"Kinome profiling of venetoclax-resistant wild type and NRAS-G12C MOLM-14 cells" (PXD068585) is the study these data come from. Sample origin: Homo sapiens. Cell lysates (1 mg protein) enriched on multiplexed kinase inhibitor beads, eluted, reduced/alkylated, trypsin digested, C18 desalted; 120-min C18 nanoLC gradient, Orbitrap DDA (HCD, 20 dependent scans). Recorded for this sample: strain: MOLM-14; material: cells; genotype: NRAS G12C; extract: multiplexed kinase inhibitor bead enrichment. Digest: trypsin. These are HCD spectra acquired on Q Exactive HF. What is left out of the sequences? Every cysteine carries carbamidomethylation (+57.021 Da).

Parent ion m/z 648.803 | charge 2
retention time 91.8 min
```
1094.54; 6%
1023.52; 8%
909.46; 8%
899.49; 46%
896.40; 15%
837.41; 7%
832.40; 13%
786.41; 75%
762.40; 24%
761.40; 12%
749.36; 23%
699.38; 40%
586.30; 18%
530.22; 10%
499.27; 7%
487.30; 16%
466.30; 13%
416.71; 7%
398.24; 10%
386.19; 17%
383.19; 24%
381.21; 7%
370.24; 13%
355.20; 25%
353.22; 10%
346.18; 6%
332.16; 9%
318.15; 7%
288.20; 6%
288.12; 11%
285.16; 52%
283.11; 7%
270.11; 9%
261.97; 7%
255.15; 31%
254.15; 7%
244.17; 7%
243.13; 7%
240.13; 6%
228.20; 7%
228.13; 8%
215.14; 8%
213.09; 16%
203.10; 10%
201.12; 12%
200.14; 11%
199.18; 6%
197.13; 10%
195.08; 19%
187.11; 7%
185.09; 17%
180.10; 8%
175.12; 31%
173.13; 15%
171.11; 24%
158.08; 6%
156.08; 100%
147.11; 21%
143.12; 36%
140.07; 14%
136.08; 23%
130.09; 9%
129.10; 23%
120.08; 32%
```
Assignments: 136.08 (Y immonium), 156.08 (y(1)), 203.10 (a(2)), 213.09 (b(2)-H2O), 255.15 (y(2)), 270.11 (b(3)-H2O), 288.12 (b(3)), 318.15 (GLM(+15.99) internal), 332.16 (SIM internal), 383.19 (b(4)-H2O), 386.19 (y(3)), 499.27 (y(4)), 530.22 (b(5)-H2O), 586.30 (y(5)), 749.36 (y(6)), 832.40 (y(7)-CH4SO), 896.40 (y(7))
Best candidate: ETGLM(+15.99)YSIMVH 99%
Mods: oxidation on M5
Matched intensity: 31%
Bond coverage: 8 of 10
Protein match: DNA-dependent protein kinase catalytic subunit (PRKDC, P78527)
Residues: 3976-3986
Taxon: Homo sapiens
Observed mass: 1295.591 Da
Order not shown by the fragments: E1-G3